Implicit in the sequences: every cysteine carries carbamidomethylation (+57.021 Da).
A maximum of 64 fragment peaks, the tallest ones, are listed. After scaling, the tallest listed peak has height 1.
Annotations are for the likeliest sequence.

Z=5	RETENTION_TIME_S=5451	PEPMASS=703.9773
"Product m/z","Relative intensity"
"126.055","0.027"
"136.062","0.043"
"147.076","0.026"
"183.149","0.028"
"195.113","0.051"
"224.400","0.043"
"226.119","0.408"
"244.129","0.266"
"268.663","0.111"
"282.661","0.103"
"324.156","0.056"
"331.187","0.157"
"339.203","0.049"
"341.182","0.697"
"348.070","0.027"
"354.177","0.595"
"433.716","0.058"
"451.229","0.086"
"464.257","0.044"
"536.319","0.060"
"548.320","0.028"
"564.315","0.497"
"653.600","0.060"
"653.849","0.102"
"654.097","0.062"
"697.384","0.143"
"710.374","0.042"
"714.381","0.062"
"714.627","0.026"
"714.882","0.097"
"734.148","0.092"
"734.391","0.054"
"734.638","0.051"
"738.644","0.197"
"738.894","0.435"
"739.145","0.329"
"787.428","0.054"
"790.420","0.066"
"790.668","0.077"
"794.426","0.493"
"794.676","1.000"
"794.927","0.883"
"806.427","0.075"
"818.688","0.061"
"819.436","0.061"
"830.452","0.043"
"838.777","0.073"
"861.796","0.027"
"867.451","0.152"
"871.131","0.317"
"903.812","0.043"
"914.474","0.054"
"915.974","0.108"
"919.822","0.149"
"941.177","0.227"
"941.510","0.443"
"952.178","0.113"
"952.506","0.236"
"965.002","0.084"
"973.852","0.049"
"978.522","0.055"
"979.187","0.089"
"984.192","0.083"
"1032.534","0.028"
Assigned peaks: 147.076: y1, 226.119: b2, 244.129: y2, 324.156: y3-NH3, 339.203: int. QPL, 341.182: y3, 354.177: b3, 451.229: b4, 536.319: a5, 548.320: int. PPPAGK, 564.315: b5, 697.384: b14²⁺, 867.451: y16²⁺, 915.974: y17²⁺, 919.822: y27³⁺, 952.178: y28³⁺, 952.506: y28³⁺ iso1
Top hit: PQQPLPPPAGKPQGPPPPPQGGRPHRPPQGQPPQ with an M+1 precursor
Match confidence: 90%
Modifications: none
Elemental formula: C158H244N50O42
Cleavages seen: 12 of 33

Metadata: The specimen is from Homo sapiens. The sample: material: cells; strain: 143B.TK- and its rho0 derivative (mixed); method: SILAC labelling, Q Exactive; silac mix: rho0 cells versus parental 143B.TK- cells; extract: TiO2 phosphopeptide enrichment. Fragment ions were generated by HCD.